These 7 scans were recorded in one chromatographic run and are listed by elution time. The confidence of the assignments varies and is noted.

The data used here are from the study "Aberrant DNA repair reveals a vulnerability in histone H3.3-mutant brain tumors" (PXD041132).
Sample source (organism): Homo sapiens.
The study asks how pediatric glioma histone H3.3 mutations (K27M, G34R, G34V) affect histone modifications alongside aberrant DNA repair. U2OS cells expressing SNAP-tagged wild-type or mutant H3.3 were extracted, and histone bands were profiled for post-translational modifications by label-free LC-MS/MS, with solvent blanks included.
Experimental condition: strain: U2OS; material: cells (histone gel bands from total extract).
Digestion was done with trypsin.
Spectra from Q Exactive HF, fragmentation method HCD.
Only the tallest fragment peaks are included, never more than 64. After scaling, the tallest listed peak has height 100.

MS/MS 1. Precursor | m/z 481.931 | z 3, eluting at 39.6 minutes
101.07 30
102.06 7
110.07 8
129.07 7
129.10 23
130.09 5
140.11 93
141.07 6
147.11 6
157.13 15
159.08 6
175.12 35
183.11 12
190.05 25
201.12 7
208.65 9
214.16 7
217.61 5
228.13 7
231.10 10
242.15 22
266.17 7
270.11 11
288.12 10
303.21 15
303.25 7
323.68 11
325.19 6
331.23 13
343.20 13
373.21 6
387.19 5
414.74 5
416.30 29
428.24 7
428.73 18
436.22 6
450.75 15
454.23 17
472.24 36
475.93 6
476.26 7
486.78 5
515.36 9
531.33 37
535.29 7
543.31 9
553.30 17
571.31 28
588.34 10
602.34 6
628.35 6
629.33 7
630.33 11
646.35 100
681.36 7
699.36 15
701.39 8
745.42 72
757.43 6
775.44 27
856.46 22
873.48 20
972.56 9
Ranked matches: {"[+56.0262]-KGTEVQVDDIKR": 0.80, "K[+56.0262]GTEVQVDDIKR": 0.05}
Peak labels (top candidate):
101.07 30 imm(Q)
102.06 7 imm(E)
110.07 8 ?
129.07 7 ?
129.10 23 ?
130.09 5 ?
140.11 93 ?
141.07 6 int. GT-H2O
147.11 6 ?
157.13 15 a1
159.08 6 int. GT
175.12 35 y1
183.11 12 ?
190.05 25 ?
201.12 7 ?
208.65 9 y3²⁺
214.16 7 a2
217.61 5 ?
228.13 7 int. VQ
231.10 10 int. TE
242.15 22 b2
266.17 7 y4²⁺
270.11 11 int. GTE-H2O
288.12 10 int. GTE
303.21 15 y2
303.25 7 ?
323.68 11 y5²⁺
325.19 6 b3-H2O
331.23 13 ?
343.20 13 b3
373.21 6 y6²⁺
387.19 5 ?
414.74 5 ?
416.30 29 y3
428.24 7 y7-H2O²⁺
428.73 18 y7-NH3²⁺
436.22 6 ?
450.75 15 ?
454.23 17 b4-H2O
472.24 36 b4
475.93 6 p-H2O³⁺
476.26 7 p-NH3³⁺
486.78 5 y8²⁺
515.36 9 ?
531.33 37 y4
535.29 7 ?
543.31 9 a5
553.30 17 b5-H2O
571.31 28 b5
588.34 10 ?
602.34 6 ?
628.35 6 y5-H2O
629.33 7 ?
630.33 11 y11²⁺
646.35 100 y5
681.36 7 ?
699.36 15 b6
701.39 8 ?
745.42 72 y6
757.43 6 ?
775.44 27 ?
856.46 22 y7-NH3
873.48 20 y7
972.56 9 y8

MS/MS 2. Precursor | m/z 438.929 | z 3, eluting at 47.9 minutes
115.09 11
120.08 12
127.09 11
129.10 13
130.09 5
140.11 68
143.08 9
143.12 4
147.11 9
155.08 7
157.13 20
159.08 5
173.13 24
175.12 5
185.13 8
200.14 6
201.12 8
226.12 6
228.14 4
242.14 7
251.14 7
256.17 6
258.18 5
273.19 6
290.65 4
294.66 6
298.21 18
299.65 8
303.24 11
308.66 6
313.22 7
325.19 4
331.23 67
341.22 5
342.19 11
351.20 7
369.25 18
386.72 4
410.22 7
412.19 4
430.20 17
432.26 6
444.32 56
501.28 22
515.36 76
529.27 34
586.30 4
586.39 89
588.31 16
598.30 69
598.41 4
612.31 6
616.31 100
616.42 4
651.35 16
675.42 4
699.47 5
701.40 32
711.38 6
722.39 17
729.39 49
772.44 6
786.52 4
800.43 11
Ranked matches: {"ERSGVSLAALK[+56.0262]K": 0.90}
Peak labels:
115.09 11 int. AA-CO
120.08 12 ?
127.09 11 ?
129.10 13 y1-H2O
130.09 5 y1-NH3
140.11 68 ?
143.08 9 int. AA
143.12 4 ?
147.11 9 y1
155.08 7 ?
157.13 20 int. LA-CO
159.08 5 ?
173.13 24 int. SL-CO
175.12 5 ?
185.13 8 int. LA
200.14 6 ?
201.12 8 int. SL
226.12 6 ?
228.14 4 ?
242.14 7 ?
251.14 7 ?
256.17 6 int. LAA
258.18 5 y4²⁺
273.19 6 ?
290.65 4 ?
294.66 6 ?
298.21 18 int. LK[+56.0262]
299.65 8 b6-H2O²⁺
303.24 11 ?
308.66 6 b6²⁺
313.22 7 y2-H2O
325.19 4 ?
331.23 67 y2
341.22 5 ?
342.19 11 ?
351.20 7 ?
369.25 18 int. ALK[+56.0262]
386.72 4 ?
410.22 7 ?
412.19 4 b4-H2O
430.20 17 b4
432.26 6 ?
444.32 56 y3
501.28 22 a5
515.36 76 y4
529.27 34 b5
586.30 4 ?
586.39 89 y5
588.31 16 a6
598.30 69 b6-H2O
598.41 4 ?
612.31 6 ?
616.31 100 b6
616.42 4 ?
651.35 16 ?
675.42 4 ?
699.47 5 y6
701.40 32 a7
711.38 6 b7-H2O
722.39 17 ?
729.39 49 b7
772.44 6 ?
786.52 4 ?
800.43 11 b8

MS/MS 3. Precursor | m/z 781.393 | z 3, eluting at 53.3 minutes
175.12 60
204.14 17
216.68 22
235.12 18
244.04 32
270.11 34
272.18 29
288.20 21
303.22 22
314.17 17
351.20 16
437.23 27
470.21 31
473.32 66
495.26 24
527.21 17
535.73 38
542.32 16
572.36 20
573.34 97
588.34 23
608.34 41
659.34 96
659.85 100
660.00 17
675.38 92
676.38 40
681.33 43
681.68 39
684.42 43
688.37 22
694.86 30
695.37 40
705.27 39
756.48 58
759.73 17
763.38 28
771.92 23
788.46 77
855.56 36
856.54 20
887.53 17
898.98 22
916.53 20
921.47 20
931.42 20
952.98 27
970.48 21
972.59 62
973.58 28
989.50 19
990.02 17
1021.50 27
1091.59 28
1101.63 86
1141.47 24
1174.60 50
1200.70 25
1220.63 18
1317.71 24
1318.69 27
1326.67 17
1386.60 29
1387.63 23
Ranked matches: {"WLHNEDQM[+15.9949]AVEK[+56.0262]LSDGIRK with an M+1 precursor": 0.90}
Peak labels:
175.12 60 ?
204.14 17 ?
216.68 22 ?
235.12 18 ?
244.04 32 ?
270.11 34 ?
272.18 29 a2
288.20 21 ?
303.22 22 ?
314.17 17 ?
351.20 16 ?
437.23 27 b3
470.21 31 ?
473.32 66 y4
495.26 24 ?
527.21 17 b8-NH3²⁺
535.73 38 b8²⁺
542.32 16 y9-H2O²⁺
572.36 20 ?
573.34 97 ?
588.34 23 y5
608.34 41 ?
659.34 96 ?
659.85 100 ?
660.00 17 ?
675.38 92 y6
676.38 40 ?
681.33 43 ?
681.68 39 ?
684.42 43 ?
688.37 22 ?
694.86 30 ?
695.37 40 ?
705.27 39 ?
756.48 58 ?
759.73 17 p-CH4SO³⁺
763.38 28 ?
771.92 23 ?
788.46 77 y7
855.56 36 ?
856.54 20 ?
887.53 17 ?
898.98 22 ?
916.53 20 ?
921.47 20 ?
931.42 20 ?
952.98 27 y16²⁺
970.48 21 ?
972.59 62 y8
973.58 28 ?
989.50 19 y17-CH4SO²⁺
990.02 17 ?
1021.50 27 y17²⁺
1091.59 28 ?
1101.63 86 y9
1141.47 24 b9
1174.60 50 ?
1200.70 25 y10
1220.63 18 ?
1317.71 24 ?
1318.69 27 ?
1326.67 17 ?
1386.60 29 ?
1387.63 23 ?

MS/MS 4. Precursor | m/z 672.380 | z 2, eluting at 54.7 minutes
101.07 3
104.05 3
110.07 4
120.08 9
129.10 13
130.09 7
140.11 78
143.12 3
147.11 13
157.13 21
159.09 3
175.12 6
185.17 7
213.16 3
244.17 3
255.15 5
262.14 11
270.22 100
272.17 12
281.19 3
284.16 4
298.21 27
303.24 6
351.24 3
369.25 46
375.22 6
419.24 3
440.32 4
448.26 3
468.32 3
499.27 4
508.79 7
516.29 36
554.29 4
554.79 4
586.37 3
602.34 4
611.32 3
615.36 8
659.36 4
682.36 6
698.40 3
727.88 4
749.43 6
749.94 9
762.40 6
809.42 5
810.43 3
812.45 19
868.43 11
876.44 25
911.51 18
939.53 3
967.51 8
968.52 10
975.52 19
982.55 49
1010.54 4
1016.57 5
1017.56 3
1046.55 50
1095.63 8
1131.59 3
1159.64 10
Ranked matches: {"K[+56.0262]LAVNM[+15.9949]VPFPR": 0.85, "[+56.0262]-KLAVNM[+15.9949]VPFPR": 0.05}
Peak labels (top candidate):
101.07 3 ?
104.05 3 imm(M)
110.07 4 ?
120.08 9 imm(F)
129.10 13 ?
130.09 7 ?
140.11 78 ?
143.12 3 ?
147.11 13 ?
157.13 21 a1
159.09 3 ?
175.12 6 y1
185.17 7 ?
213.16 3 ?
244.17 3 ?
255.15 5 y2-NH3
262.14 11 ?
270.22 100 a2
272.17 12 y2
281.19 3 b2-NH3
284.16 4 ?
298.21 27 b2
303.24 6 ?
351.24 3 b3-H2O
369.25 46 b3
375.22 6 ?
419.24 3 y3
440.32 4 a4
448.26 3 ?
468.32 3 b4
499.27 4 y4-NH3
508.79 7 ?
516.29 36 y4
554.29 4 ?
554.79 4 ?
586.37 3 ?
602.34 4 ?
611.32 3 ?
615.36 8 y5
659.36 4 ?
682.36 6 ?
698.40 3 y6-CH4SO
727.88 4 ?
749.43 6 ?
749.94 9 ?
762.40 6 y6
809.42 5 ?
810.43 3 ?
812.45 19 y7-CH4SO
868.43 11 ?
876.44 25 y7
911.51 18 y8-CH4SO
939.53 3 ?
967.51 8 ?
968.52 10 ?
975.52 19 y8
982.55 49 y9-CH4SO
1010.54 4 ?
1016.57 5 ?
1017.56 3 ?
1046.55 50 y9
1095.63 8 y10-CH4SO
1131.59 3 ?
1159.64 10 y10

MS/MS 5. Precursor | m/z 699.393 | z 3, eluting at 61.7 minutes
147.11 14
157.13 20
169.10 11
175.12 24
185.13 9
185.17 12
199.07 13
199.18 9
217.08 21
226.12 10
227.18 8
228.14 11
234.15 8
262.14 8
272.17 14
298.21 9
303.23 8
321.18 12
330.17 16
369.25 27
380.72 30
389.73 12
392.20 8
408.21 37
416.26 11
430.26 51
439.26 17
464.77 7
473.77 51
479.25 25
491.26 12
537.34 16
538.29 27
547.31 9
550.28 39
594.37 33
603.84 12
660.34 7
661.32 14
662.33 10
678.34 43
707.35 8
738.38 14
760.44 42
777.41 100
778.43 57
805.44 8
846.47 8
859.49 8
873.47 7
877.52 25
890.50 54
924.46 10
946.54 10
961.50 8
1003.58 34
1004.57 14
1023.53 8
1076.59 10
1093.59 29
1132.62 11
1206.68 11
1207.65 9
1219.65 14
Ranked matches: {"[+56.0262]-KK[+56.0262]PAGPSVSELIVQAASSSK": 0.85, "K[+56.0262]K[+56.0262]PAGPSVSELIVQAASSSK": 0.05}
Peak labels (top candidate):
147.11 14 y1
157.13 20 a1
169.10 11 int. PA
175.12 24 ?
185.13 9 b1
185.17 12 ?
199.07 13 int. SE-H2O
199.18 9 int. LI-CO
217.08 21 int. SE
226.12 10 int. PAG
227.18 8 int. LI
228.14 11 int. VQ
234.15 8 y2
262.14 8 ?
272.17 14 ?
298.21 9 ?
303.23 8 ?
321.18 12 y3
330.17 16 int. SEL
369.25 27 b2
380.72 30 b7-H2O²⁺
389.73 12 b7²⁺
392.20 8 ?
408.21 37 y4
416.26 11 ?
430.26 51 b8-H2O²⁺
439.26 17 b8²⁺
464.77 7 ?
473.77 51 b9-H2O²⁺
479.25 25 y5
491.26 12 ?
537.34 16 b4
538.29 27 b10-H2O²⁺
547.31 9 b10²⁺
550.28 39 y6
594.37 33 b5
603.84 12 b11²⁺
660.34 7 y7-H2O
661.32 14 y7-NH3
662.33 10 ?
678.34 43 y7
707.35 8 ?
738.38 14 ?
760.44 42 b7-H2O
777.41 100 y8
778.43 57 ?
805.44 8 ?
846.47 8 ?
859.49 8 ?
873.47 7 y9-NH3
877.52 25 b8
890.50 54 y9
924.46 10 ?
946.54 10 b9-H2O
961.50 8 ?
1003.58 34 y10
1004.57 14 ?
1023.53 8 ?
1076.59 10 ?
1093.59 29 b10
1132.62 11 y11
1206.68 11 b11
1207.65 9 ?
1219.65 14 y12

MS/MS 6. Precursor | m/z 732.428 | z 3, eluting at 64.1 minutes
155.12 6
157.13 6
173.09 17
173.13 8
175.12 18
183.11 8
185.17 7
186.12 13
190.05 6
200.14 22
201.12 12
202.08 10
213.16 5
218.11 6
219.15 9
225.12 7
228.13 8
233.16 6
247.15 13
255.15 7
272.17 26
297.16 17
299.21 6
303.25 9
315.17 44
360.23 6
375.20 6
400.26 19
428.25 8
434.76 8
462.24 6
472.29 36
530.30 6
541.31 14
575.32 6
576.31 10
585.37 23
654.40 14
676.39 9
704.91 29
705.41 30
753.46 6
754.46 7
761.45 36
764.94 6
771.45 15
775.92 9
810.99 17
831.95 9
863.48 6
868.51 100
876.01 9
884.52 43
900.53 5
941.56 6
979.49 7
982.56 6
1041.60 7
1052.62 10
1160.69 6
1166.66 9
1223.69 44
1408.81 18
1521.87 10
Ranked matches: {"LSNIFVIGKGNK[+56.0262]PWISLPR": 0.90}
Peak labels:
155.12 6 ?
157.13 6 ?
173.09 17 ?
173.13 8 a2
175.12 18 y1
183.11 8 b2-H2O
185.17 7 int. VI-CO
186.12 13 int. GK
190.05 6 ?
200.14 22 ?
201.12 12 b2
202.08 10 int. SN
213.16 5 int. VI
218.11 6 ?
219.15 9 int. FV-CO
225.12 7 ?
228.13 8 y4-NH3²⁺
233.16 6 ?
247.15 13 int. FV
255.15 7 y2-NH3
272.17 26 y2
297.16 17 b3-H2O
299.21 6 int. IGK
303.25 9 ?
315.17 44 b3
360.23 6 int. IFV
375.20 6 int. NIF
400.26 19 a4
428.25 8 b4
434.76 8 y7²⁺
462.24 6 int. SNIF
472.29 36 y4
530.30 6 ?
541.31 14 ?
575.32 6 b5
576.31 10 ?
585.37 23 y5
654.40 14 ?
676.39 9 y11²⁺
704.91 29 y12²⁺
705.41 30 y12²⁺ iso1
753.46 6 ?
754.46 7 ?
761.45 36 y13²⁺
764.94 6 ?
771.45 15 y6
775.92 9 ?
810.99 17 y14²⁺
831.95 9 ?
863.48 6 ?
868.51 100 y7
876.01 9 y15-NH3²⁺
884.52 43 y15²⁺
900.53 5 ?
941.56 6 ?
979.49 7 ?
982.56 6 ?
1041.60 7 y18²⁺
1052.62 10 y8
1160.69 6 ?
1166.66 9 y9
1223.69 44 y10
1408.81 18 y12
1521.87 10 ?

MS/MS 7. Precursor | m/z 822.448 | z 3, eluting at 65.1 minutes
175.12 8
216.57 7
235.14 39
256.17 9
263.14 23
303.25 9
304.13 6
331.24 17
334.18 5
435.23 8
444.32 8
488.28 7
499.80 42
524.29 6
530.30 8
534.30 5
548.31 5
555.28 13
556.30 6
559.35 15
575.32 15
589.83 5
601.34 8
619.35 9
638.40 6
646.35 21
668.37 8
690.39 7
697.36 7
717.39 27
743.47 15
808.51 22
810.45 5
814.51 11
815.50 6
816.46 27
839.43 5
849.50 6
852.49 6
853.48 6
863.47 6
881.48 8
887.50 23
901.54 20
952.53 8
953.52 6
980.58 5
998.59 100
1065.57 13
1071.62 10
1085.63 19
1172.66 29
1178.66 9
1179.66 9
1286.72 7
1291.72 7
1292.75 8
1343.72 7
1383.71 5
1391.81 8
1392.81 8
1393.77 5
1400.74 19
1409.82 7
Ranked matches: {"YVASYLLAALGGNSSPSAK[+56.0262]DIK[+56.0262]K": 0.90}
Peak labels:
175.12 8 ?
216.57 7 ?
235.14 39 a2
256.17 9 int. AK[+56.0262]
263.14 23 b2
303.25 9 ?
304.13 6 ?
331.24 17 y2
334.18 5 b3
435.23 8 int. ASYL
444.32 8 y3
488.28 7 ?
499.80 42 y8²⁺
524.29 6 ?
530.30 8 ?
534.30 5 ?
548.31 5 ?
555.28 13 ?
556.30 6 ?
559.35 15 y4
575.32 15 ?
589.83 5 ?
601.34 8 ?
619.35 9 ?
638.40 6 ?
646.35 21 ?
668.37 8 int. PSAK[+56.0262]DI
690.39 7 ?
697.36 7 b6
717.39 27 ?
743.47 15 y5
808.51 22 ?
810.45 5 b7
814.51 11 y6
815.50 6 ?
816.46 27 p-H2O³⁺
839.43 5 ?
849.50 6 ?
852.49 6 ?
853.48 6 ?
863.47 6 b8-H2O
881.48 8 b8
887.50 23 ?
901.54 20 y7
952.53 8 b9
953.52 6 ?
980.58 5 y8-H2O
998.59 100 y8
1065.57 13 ?
1071.62 10 ?
1085.63 19 y9
1172.66 29 y10
1178.66 9 ?
1179.66 9 b12
1286.72 7 y11
1291.72 7 ?
1292.75 8 ?
1343.72 7 y12
1383.71 5 y13-NH3
1391.81 8 ?
1392.81 8 ?
1393.77 5 ?
1400.74 19 y13
1409.82 7 ?